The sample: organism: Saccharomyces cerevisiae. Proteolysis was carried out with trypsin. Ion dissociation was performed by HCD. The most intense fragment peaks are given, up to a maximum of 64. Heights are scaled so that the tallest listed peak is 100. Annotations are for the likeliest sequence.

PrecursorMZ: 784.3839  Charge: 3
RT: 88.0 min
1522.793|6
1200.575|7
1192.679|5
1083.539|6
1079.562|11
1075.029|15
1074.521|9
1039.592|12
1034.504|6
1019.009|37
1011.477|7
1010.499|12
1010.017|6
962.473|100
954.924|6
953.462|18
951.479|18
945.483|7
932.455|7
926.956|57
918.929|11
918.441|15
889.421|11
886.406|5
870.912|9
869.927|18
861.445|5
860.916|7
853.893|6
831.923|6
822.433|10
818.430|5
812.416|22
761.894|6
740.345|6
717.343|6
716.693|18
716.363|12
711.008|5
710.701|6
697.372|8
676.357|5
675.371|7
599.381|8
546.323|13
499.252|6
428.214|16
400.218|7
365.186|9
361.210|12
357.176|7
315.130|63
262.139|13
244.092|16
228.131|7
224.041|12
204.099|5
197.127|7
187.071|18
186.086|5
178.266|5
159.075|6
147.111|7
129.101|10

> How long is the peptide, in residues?
21 residues in total.

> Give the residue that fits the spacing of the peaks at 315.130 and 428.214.
The gap comes to 113.084. The residue that fits is leucine or isoleucine (L/I), residue mass 113.084.

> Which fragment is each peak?
129.101 y(1)-H2O, 147.111 y(1), 159.075 a(2), 186.086 int(AN), 187.071 b(2), 244.092 int(DQ), 262.139 y(2), 315.130 b(3), 357.176 int(DQL), 361.210 y(3), 400.218 a(4), 428.214 b(4), 499.252 b(5), 546.323 y(5), 675.371 y(6), 697.372 y(12)(2+), 761.894 y(13)(2+), 812.416 y(14)(2+), 822.433 y(7), 860.916 y(15)-H2O(2+), 869.927 y(15)(2+), 918.441 y(16)-NH3(2+), 926.956 y(16)(2+), 951.479 y(8), 953.462 y(17)-H2O(2+), 962.473 y(17)(2+), 1010.017 y(18)-H2O(2+), 1010.499 y(18)-NH3(2+), 1019.009 y(18)(2+), 1074.521 y(19)-NH3(2+), 1075.029 y(19)-NH3(2+) isotope, 1079.562 y(9), 1192.679 y(10), 1522.793 y(13)

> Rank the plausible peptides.
ADQLANDTENSLKEFEGKVDK 99%

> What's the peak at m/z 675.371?
The peak at m/z 675.371 comes from y(6), that is, the last 6 residues (EGKVDK), charge 1+.

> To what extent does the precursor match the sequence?
theoretical_mz=784.3836; error=+0.4 ppm.

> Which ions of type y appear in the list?
y1, y2, y3, y5, y6, y7, y8, y9, y10, y12, y13, y14, y15, y16, y17 and y18.